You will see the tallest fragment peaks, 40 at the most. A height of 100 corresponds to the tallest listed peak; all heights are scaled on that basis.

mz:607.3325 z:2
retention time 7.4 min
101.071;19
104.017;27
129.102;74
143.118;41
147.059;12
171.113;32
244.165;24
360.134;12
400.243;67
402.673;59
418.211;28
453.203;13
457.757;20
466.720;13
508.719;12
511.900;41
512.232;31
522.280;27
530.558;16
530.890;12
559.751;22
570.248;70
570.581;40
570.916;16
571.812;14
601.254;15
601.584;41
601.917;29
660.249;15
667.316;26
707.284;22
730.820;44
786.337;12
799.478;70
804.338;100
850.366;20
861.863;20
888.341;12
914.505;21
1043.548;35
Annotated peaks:
143.118 → a2+
171.113 → b2+
400.243 → y7++
457.757 → y8++
512.232 → b5+
522.280 → y9++
571.812 → y10++
799.478 → y7+
914.505 → y8+
1043.548 → y9+
Matches:
1. AVEDPAEKAKR (0.99)
Share of listed intensity explained: 29%
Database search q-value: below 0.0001
Stretches of unproven order: A6-R11

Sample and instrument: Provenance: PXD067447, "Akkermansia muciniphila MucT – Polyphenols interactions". organism=Akkermansia muciniphila ATCC BAA-835. The sample: strain: MucT (ATCC BAA-835); material: cells; medium: basal medium; treatment: vehicle control; time: 12 h. Enzymatic digestion was performed using trypsin. Measured on Orbitrap Exploris 480 (HCD).